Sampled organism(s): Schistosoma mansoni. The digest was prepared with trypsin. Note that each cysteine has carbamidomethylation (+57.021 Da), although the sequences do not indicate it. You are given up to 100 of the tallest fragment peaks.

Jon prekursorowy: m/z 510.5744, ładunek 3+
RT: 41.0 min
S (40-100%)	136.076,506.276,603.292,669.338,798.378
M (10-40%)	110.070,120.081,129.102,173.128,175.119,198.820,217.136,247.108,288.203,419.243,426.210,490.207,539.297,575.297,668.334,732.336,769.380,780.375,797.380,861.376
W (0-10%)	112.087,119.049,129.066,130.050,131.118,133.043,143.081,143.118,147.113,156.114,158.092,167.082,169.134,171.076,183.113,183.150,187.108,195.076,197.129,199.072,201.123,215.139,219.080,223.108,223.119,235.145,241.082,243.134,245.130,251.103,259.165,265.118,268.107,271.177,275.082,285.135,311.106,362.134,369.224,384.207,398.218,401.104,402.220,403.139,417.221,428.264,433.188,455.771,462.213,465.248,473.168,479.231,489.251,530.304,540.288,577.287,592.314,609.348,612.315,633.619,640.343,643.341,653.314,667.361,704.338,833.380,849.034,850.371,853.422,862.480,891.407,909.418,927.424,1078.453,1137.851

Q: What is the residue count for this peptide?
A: Residue count: 12.

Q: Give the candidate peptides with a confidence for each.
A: M[Oxidation]REGIEEYSMLR (99%)

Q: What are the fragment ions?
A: 175.119 -> y1 | 288.203 -> y2 | 419.243 -> y3 | 506.276 -> y4 | 669.338 -> y5 | 798.378 -> y6 | 927.424 -> y7 | 433.188 -> b3 | 490.207 -> b4 | 603.292 -> b5 | 732.336 -> b6 | 861.376 -> b7 | 158.092 -> y1-NH3 | 271.177 -> y2-NH3 | 402.220 -> y3-NH3 | 489.251 -> y4-NH3 | 245.130 -> y4-NH3^2 | 780.375 -> y6-H2O | 909.418 -> y7-H2O | 426.210 -> b4-CH4SO | 539.297 -> b5-CH4SO | 668.334 -> b6-CH4SO | 797.380 -> b7-CH4SO | 462.213 -> a4 | 575.297 -> a5 | 704.338 -> a6 | 833.380 -> a7 | 215.139 -> internal IE-CO | 219.080 -> internal SM | 223.108 -> internal YS-CO | 243.134 -> internal IE | 251.103 -> internal YS | 112.087 -> Imm-R-NH3 | 136.076 -> Imm-Y
Further peaks fit a co-eluting peptide: FHLVDVSTESAGEHIQNR (4+), giving 285.135 -> b2 | 398.218 -> b3 | 417.221 -> y3 | 530.304 -> y4 | 612.315 -> b5 | 667.361 -> y5 | 853.422 -> y7